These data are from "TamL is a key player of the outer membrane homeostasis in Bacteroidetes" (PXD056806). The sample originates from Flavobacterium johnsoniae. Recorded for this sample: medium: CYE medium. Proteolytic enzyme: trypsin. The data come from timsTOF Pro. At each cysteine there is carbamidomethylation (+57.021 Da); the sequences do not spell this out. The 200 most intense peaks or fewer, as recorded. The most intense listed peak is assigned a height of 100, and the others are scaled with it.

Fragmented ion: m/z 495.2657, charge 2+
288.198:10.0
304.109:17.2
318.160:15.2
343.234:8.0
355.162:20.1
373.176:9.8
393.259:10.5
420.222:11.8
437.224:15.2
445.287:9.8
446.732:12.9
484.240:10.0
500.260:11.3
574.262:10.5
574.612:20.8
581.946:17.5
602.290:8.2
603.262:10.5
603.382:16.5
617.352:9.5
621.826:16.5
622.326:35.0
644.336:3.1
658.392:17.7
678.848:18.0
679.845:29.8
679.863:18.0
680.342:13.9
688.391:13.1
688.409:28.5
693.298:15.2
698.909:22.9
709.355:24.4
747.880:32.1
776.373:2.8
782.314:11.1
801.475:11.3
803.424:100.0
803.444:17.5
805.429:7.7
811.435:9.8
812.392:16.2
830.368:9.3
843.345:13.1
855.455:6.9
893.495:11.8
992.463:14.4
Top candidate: SVDALSELR
Posterior probability: 99%
Mods: none
Molecular formula: C41H72N12O16
Calculated monoisotopic mass: 988.5189 Da
Explained intensity: 21%
Bond coverage: 4 of 8
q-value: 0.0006
Organism: Flavobacterium johnsoniae
Neutral mass: 988.517 Da
Ion assignments: y2 = 288.20, b4-H2O = 355.16, b4 = 373.18, y5 = 617.35, y6 = 688.39, y7 = 803.42